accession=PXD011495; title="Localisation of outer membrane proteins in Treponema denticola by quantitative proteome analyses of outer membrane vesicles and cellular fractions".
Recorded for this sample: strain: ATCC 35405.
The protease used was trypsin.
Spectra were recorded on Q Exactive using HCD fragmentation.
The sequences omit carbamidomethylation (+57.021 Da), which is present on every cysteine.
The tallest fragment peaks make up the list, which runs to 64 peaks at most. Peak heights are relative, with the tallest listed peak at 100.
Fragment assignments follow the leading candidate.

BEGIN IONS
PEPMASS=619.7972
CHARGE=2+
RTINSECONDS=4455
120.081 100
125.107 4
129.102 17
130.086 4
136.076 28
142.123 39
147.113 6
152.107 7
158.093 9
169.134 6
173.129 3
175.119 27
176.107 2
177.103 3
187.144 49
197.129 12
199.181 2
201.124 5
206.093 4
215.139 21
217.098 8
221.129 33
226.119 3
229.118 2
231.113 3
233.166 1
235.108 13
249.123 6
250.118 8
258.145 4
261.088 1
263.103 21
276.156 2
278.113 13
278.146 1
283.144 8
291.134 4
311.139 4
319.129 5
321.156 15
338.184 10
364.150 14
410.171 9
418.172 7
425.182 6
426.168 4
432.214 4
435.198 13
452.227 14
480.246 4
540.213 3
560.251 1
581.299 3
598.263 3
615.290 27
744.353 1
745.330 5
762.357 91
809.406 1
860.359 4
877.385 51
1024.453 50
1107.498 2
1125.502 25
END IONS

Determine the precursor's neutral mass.
1237.580 Da, where the mass equals 2 times (m/z − 1.00728).

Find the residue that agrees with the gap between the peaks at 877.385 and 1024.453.
The observed gap, 147.068, agrees with the residue mass of phenylalanine (F), 147.068.

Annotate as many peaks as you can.
Imm-F 120.08; Imm-Y 136.08; y1-NH3 158.09; y1 175.12; a2 187.14; b2-H2O 197.13; b2 215.14; internal-TF-CO 221.13; internal-TF-H2O 231.11; internal-FD-CO 235.11; internal-TF 249.12; internal-YN-CO 250.12; internal-FD 263.10; internal-YN 278.11; internal-FY-CO 283.14; internal-FY 311.14; y2-NH3 321.16; y2 338.18; internal-TFD 364.15; internal-FDF 410.17; internal-FYN 425.18; internal-DFY 426.17; y3-NH3 435.20; y3 452.23; internal-DFYN 540.21; y4-NH3 598.26; y4 615.29; y5-NH3 745.33; y5 762.36; y6-NH3 860.36; y6 877.39; y7 1024.45; y8-H2O 1107.50; y8 1125.50

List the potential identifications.
  ITFDFYNYR: almost certain

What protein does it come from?
Outer membrane lipoprotein carrier protein LolA (TDE_2607, Q73JG8), residues 186 to 194.